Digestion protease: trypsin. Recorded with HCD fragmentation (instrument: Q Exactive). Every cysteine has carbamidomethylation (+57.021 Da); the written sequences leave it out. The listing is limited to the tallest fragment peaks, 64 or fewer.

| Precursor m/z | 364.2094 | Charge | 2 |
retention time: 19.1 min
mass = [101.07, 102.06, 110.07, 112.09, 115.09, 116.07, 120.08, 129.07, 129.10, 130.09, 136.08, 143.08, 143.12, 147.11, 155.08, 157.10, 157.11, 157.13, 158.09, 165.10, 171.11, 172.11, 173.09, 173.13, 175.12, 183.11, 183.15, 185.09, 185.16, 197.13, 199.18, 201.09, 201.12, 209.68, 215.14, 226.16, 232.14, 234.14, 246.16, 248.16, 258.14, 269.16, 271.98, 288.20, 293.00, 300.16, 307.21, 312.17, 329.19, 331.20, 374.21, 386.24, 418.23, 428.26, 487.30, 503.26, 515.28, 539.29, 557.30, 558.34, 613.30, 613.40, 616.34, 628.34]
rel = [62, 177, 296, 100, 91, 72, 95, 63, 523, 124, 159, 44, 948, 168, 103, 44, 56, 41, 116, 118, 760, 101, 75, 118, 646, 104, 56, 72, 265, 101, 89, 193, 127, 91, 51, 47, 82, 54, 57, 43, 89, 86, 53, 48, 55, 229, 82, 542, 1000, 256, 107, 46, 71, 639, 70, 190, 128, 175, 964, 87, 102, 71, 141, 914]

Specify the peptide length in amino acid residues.
Residue count: 7.

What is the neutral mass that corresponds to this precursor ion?
Taking the proton mass 1.00728 off the m/z and then multiplying by 2 gives 726.404 Da.

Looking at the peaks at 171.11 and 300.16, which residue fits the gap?
They sit 129.05 apart, and that matches glutamate (E) (residue mass 129.04).

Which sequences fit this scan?
VAEVPGR (0.99)

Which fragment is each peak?
102.06 imm. E; 112.09 imm. R-NH3; 143.12 a(2); 155.08 internal PG; 157.11 y(1)-H2O; 158.09 y(1)-NH3; 171.11 b(2); 173.09 internal AE-CO; 175.12 y(1); 197.13 internal VP; 201.09 internal AE; 232.14 y(2); 300.16 b(3); 312.17 y(3)-NH3; 329.19 y(3); 428.26 y(4); 539.29 y(5)-H2O; 557.30 y(5); 628.34 y(6)

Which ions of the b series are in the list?
b2 and b3.